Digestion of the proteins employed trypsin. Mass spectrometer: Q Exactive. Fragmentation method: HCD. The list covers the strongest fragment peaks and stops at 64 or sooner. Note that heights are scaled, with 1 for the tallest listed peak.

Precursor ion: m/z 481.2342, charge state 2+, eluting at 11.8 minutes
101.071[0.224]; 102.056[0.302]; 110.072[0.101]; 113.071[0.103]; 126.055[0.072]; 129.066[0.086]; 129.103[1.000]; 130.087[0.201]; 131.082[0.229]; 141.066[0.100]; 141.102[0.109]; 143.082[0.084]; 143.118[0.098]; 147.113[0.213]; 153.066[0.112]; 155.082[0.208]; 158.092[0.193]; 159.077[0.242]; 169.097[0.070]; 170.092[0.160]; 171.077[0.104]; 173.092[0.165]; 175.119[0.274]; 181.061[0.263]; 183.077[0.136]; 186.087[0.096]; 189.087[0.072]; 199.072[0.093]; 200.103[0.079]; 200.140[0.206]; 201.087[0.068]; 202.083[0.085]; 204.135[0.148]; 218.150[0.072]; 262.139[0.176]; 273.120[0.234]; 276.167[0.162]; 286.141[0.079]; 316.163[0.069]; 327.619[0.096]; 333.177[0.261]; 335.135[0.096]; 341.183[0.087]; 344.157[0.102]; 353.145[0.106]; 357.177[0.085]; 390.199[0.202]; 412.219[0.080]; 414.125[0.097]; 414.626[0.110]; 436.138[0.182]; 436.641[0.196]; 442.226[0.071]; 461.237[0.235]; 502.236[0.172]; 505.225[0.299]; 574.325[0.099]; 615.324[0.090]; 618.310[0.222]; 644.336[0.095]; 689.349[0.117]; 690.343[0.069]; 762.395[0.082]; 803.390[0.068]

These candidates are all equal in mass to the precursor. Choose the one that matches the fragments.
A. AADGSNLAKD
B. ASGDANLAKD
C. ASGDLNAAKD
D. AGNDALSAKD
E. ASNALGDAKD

E, peptide ASNALGDAKD. The b and y ion matches total 3 for A, 4 for B, 4 for C, 3 for D and 9 for E.

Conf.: confident
What each peak is: 262.139 is y2, 333.177 is y3, 505.225 is y5, 618.310 is y6, 689.349 is y7, 803.390 is y8, 159.077 is b2, 273.120 is b3, 344.157 is b4, 141.066 is b2-H2O, 131.082 is a2, 316.163 is a4, 286.141 is LGD internal, 357.177 is ALGD internal